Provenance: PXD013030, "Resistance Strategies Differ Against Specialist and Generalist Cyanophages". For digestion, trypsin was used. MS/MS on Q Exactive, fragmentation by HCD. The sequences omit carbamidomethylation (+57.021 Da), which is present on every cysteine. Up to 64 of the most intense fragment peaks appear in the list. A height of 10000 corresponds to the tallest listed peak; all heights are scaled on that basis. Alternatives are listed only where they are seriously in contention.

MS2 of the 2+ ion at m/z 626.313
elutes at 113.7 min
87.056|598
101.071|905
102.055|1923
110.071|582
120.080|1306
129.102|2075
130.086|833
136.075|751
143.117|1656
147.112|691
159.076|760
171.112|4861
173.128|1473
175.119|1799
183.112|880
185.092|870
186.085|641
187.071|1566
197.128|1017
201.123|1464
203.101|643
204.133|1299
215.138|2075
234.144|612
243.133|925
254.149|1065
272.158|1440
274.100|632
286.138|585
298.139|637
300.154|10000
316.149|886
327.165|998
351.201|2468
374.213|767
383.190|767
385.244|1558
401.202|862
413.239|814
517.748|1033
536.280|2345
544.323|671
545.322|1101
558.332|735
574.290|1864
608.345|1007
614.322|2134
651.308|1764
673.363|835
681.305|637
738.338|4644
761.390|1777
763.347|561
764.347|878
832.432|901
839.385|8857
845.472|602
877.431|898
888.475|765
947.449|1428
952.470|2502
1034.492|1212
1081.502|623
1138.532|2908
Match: unassigned
Precursor neutral mass: 1250.611 Da